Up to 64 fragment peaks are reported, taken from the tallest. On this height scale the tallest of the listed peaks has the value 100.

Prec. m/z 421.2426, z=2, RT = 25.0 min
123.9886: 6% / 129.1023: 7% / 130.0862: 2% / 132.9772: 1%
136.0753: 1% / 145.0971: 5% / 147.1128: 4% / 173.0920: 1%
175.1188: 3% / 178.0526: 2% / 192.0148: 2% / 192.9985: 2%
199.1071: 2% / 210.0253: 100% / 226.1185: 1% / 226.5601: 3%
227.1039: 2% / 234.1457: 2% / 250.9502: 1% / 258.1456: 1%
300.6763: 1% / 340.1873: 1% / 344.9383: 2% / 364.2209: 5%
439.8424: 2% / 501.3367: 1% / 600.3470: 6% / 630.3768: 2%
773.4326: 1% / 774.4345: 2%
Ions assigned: 147.1128 = y1 | 501.3367 = y4 | 630.3768 = y5 | 364.2209 = y6(2+) | 129.1023 = y1-H2O | 130.0862 = y1-NH3 | 258.1456 = y2-NH3
Potential peptides:
- GGPELLQK	90%
Modified residues: none
Molecular formula: C37H64N10O12
Calculated monoisotopic mass: 840.4705 Da
Share of listed intensity explained: 13%
Backbone bonds with an ion: 4 of 7
Protein match: Protein transport protein SEC31 (DAEQUDRAFT_752055, A0A165N7Q2)
Order not fixed by the main ion series: L5-Q7

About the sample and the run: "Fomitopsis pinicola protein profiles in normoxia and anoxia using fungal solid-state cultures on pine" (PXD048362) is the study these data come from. Sample organism: Fomitopsis pinicola. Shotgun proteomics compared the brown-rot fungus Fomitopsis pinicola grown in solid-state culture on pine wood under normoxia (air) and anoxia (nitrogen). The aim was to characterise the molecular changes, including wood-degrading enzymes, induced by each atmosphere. Digestion of the proteins employed trypsin. Tandem mass spectra were obtained on Orbitrap Exploris 480.